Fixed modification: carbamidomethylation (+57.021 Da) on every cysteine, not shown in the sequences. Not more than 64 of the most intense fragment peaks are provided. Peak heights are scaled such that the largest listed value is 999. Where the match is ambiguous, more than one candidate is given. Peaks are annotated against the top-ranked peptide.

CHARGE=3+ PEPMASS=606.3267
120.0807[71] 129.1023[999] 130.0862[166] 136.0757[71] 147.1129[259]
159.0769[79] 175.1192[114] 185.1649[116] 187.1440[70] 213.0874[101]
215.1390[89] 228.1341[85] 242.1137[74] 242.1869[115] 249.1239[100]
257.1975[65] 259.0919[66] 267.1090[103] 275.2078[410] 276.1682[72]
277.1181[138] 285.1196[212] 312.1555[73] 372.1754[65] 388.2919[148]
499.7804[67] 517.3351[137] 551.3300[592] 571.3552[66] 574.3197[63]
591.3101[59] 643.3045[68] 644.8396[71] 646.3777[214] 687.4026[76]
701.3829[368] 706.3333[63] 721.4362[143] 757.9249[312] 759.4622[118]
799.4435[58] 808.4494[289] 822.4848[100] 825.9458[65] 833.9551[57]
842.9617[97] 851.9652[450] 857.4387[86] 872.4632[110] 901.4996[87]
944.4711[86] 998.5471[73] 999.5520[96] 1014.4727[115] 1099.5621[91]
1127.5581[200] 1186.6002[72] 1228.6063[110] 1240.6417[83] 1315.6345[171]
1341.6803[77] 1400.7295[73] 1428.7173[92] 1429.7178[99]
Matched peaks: [(147.1129, "y1"), (275.2078, "y2"), (388.2919, "y3"), (517.3351, "y4"), (646.3777, "y5"), (759.4622, "y6"), (644.8396, "y10++"), (701.3829, "y11++"), (757.9249, "y12++"), (808.4494, "y13++"), (851.9652, "y14++"), (129.1023, "y1-H2O"), (130.0862, "y1-NH3"), (257.1975, "y2-H2O"), (799.4435, "y13-H2O++"), (842.9617, "y14-H2O++"), (285.1196, "b3-H2O"), (706.3333, "b12-H2O++"), (372.1754, "int(EEL)")]
Best match: [+43.0058]-ASTLLRDEELEEIKK - 99%
PTMs: carbamylation on the N-terminus
Formula: C77H133N21O29
Monoisotopic mass: 1815.9578 Da
From protein: Calcineurin B homologous protein 1 (CHP1, Q99653)
Organism: Homo sapiens
Measured neutral mass: 1815.958 Da

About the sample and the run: Sample source (organism): Homo sapiens. Conditions of this sample: clinical group: histologically normal; time: adult; material: CD4+ T cells; extract: basic reversed-phase peptide fractionation; method: basic reversed-phase fractionation, LTQ Orbitrap Elite; fraction: 18. The digesting enzyme was trypsin. Fragmentation used: HCD.